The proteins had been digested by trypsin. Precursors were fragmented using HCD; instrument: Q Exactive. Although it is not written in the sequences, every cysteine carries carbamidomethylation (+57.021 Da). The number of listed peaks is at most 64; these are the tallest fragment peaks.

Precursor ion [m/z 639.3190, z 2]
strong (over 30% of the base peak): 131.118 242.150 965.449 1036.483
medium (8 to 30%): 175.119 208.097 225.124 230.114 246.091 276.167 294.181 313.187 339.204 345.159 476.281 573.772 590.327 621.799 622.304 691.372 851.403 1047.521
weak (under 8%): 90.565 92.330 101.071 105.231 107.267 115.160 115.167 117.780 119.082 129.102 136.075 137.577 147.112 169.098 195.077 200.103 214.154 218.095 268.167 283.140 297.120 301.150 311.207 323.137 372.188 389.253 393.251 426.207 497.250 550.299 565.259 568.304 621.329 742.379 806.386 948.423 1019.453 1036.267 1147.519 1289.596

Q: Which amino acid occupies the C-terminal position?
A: Arginine, symbol R.

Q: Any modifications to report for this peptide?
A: No modification to report.

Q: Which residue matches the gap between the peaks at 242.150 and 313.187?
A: The difference is 71.037, which corresponds to alanine (A), residue mass 71.037.

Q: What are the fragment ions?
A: 175.119 is y1 +R, 276.167 is y2 +T, 389.253 is y3 +I, 476.281 is y4 +S, 590.327 is y5 +N, 691.372 is y6 +T, 851.403 is y7 +C, 426.207 is y7^2+, 965.449 is y8 +N, 1036.483 is y9 +A, 242.150 is b2 +LQ, 313.187 is b3 +A, 948.423 is y8-17, 1019.453 is y9-17, 1147.519 is y10-17, 573.772 is y10-18^2+, 225.124 is b2-17, 214.154 is a2, 200.103 is int. QA, 101.071 is immonium Q

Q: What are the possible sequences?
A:
- LQANCTNSITR [99%]